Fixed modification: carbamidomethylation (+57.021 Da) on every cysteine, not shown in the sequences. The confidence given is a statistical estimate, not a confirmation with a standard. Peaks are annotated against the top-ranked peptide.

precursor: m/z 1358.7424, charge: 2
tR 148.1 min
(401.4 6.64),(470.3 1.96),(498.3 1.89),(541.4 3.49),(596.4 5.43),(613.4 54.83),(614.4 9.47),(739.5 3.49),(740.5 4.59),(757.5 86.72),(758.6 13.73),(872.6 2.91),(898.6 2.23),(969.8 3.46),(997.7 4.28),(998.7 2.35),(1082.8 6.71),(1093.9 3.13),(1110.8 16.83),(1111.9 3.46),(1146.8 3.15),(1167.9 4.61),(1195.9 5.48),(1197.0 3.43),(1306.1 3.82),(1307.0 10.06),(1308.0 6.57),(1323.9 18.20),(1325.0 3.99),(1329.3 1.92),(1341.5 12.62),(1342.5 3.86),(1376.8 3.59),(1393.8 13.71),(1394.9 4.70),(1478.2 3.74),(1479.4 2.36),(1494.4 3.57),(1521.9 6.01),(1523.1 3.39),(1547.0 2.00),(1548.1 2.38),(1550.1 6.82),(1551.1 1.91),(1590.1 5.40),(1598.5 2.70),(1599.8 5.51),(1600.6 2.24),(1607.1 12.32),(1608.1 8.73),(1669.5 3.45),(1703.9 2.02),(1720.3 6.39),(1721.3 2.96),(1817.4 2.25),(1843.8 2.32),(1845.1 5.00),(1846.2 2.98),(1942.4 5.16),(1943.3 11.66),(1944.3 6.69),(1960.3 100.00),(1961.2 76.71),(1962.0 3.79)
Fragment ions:
401.4: y3
596.4: b5-NH3
613.4: b5
614.4: b5 isotope
739.5: y7-H2O
740.5: y7-NH3
757.5: y7
758.6: y7 isotope
872.6: y8
898.6: b7
969.8: a8
997.7: b8
998.7: b8 isotope
1082.8: a9
1093.9: b9-NH3
1110.8: b9
1111.9: b9 isotope
1167.9: b10
1195.9: y11
1197.0: y11 isotope
1307.0: y12-NH3
1308.0: y12-NH3 isotope
1323.9: y12
1325.0: y12 isotope
1376.8: b12-NH3
1393.8: b12
1394.9: b12 isotope
1521.9: b13
1550.1: y14
1551.1: y14 isotope
1590.1: y15-NH3
1607.1: y15
1608.1: y15 isotope
1720.3: y16
1721.3: y16 isotope
1845.1: b16
1846.2: b16 isotope
1942.4: b17-H2O
1943.3: b17-NH3
1944.3: b17-NH3 isotope
1960.3: b17
1961.2: b17 isotope
Hits:
1. RQNVDWVVIGPEQPLIDGLADILR, highly likely
Modified residues: none
Chemical formula: C122H198N34O36
Calculated monoisotopic mass: 2715.4708 Da
Error: -0.2 ppm
Cleavages seen: 10 of 23
Source protein: Phosphoribosylamine--glycine ligase (purD, A0A0H3K7Y5)
Position in protein: 61-84
Residues the ladder does not order: R1-D5, W6-V7, P11-E12, P14-I16, G18-D21, I22-R24

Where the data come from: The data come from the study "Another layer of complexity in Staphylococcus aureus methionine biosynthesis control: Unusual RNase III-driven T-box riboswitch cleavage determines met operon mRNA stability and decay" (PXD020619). The biological source of the sample is Staphylococcus aureus subsp. aureus str. Newman. Sample details: strain: Newman; material: cells; medium: chemically defined medium without methionine; treatment: methionine addition after methionine deprivation; dose: 10 mM methionine; time: 60 min after methionine addition; method: Orbitrap Elite, label-free. The digestion used trypsin. Fragmentation: CID. Fragment tolerance: 0.5 m/z.